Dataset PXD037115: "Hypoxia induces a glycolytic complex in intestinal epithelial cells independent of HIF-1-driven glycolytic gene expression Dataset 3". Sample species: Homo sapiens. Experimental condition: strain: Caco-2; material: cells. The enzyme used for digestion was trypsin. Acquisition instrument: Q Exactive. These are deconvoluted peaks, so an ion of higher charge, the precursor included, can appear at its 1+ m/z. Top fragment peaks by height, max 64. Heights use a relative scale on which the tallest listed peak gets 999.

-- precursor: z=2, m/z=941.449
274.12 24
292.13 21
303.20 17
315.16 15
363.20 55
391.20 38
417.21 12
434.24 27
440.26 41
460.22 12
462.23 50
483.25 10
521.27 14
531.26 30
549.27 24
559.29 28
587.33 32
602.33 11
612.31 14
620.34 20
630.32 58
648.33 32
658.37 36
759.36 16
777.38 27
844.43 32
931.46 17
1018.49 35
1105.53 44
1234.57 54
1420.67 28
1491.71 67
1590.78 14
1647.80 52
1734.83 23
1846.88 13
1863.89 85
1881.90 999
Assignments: 274.12 b3-H2O, 292.13 b3, 303.20 y3, 315.16 SGVA internal, 363.20 a4, 391.20 b4, 434.24 a5, 440.26 y4, 462.23 b5, 521.27 a6, 531.26 b6-H2O, 549.27 b6, 587.33 y5, 620.34 a7, 630.32 b7-H2O, 648.33 b7, 658.37 y6, 759.36 b8-H2O, 777.38 b8, 844.43 y8, 931.46 y9, 1018.49 y10, 1105.53 y11, 1234.57 y12, 1420.67 y14, 1491.71 y15, 1590.78 y16, 1647.80 y17, 1734.83 y18, 1881.90 precursor
Ranking: {"FSGVASVESSSGEAFHVGK": "99%"}
Molecular formula: C82H124N22O29; Calculated monoisotopic mass: 1880.8905 Da; Bonds covered: 15 of 18; Precursor neutral mass: 1880.883 Da; Cleavage: one end was not made by the enzyme; Order not shown by the fragments: G12-E13, V17-K19